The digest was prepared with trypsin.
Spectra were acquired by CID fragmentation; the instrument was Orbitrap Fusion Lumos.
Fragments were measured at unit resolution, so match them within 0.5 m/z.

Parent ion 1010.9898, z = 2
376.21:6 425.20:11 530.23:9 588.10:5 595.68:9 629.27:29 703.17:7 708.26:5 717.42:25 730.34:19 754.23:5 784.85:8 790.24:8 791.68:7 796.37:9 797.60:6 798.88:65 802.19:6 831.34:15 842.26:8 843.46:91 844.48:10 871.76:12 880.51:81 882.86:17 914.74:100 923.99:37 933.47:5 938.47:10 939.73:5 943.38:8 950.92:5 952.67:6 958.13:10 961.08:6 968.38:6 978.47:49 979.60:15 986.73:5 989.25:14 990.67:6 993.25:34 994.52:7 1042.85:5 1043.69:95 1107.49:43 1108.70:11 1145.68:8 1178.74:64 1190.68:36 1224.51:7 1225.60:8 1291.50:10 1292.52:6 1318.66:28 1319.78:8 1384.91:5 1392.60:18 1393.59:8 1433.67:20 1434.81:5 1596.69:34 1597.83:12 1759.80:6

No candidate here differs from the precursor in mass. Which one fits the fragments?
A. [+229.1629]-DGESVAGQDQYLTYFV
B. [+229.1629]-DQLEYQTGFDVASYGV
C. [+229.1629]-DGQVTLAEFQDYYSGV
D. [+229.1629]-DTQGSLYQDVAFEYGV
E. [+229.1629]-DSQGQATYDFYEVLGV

Option: C; peptide: [+229.1629]-DGQVTLAEFQDYYSGV.

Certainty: 99%
Explained peaks:
425.20  y4
530.23  b3
588.10  y5
629.27  b4
703.17  y6
730.34  b5
831.34  y7
843.46  b6
844.48  b6 iso1
914.74  b7
978.47  y8
979.60  y8 iso1
1043.69  b8
1107.49  y9
1178.74  y10
1190.68  b9
1291.50  y11
1292.52  y11 iso1
1318.66  b10
1319.78  b10 iso1
1392.60  y12
1393.59  y12 iso1
1433.67  b11
1434.81  b11 iso1
1596.69  b12
1597.83  b12 iso1
1759.80  b13